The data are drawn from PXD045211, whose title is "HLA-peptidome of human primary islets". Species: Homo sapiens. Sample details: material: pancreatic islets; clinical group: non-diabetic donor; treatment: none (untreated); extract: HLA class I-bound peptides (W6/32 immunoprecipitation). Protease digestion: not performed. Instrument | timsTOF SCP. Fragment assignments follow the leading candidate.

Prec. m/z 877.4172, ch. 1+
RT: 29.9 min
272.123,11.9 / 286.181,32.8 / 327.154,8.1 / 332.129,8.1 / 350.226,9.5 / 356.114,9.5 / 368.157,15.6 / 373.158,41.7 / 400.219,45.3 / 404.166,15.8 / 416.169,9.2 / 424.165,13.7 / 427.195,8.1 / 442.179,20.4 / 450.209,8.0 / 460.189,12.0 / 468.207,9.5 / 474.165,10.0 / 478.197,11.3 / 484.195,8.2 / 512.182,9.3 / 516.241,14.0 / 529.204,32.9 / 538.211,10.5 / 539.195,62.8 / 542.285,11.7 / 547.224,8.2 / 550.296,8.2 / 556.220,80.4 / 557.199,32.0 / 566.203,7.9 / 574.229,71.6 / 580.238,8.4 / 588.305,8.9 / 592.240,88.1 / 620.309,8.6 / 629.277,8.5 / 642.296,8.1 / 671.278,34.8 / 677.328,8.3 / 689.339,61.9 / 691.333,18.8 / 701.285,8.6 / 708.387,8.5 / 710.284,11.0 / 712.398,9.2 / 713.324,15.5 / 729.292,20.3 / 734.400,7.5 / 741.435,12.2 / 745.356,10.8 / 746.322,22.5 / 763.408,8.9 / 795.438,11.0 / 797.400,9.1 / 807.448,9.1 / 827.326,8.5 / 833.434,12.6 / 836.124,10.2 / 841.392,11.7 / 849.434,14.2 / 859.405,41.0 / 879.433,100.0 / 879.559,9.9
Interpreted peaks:
* 286.181 = y3 +PGL
* 400.219 = y4 +N
* 588.305 = y6 +TS
* 689.339 = y7 +T
* 478.197 = b5
* 592.240 = b6 +N
* 746.322 = b8 +PG
* 373.158 = b4-H2O
* 460.189 = b5-H2O
* 574.229 = b6-H2O
* 671.278 = b7-H2O
* 729.292 = b8-NH3
* 450.209 = a5
* 859.405 = precursor-H2O
Putative peptide: GMTTSNPGL
Estimated confidence: 99%
Other contenders: -
Modifications: none; Molecular formula: C35H60N10O14S; Calculated mass: 876.4011 Da; Explained intensity: 39%; Cleavages seen: 5 of 8; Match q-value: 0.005; From protein: Zinc finger MIZ domain-containing protein 1 (ZMIZ1, Q9ULJ6); Position in protein: 203-211; Species: Homo sapiens; Observed mass: 876.410 Da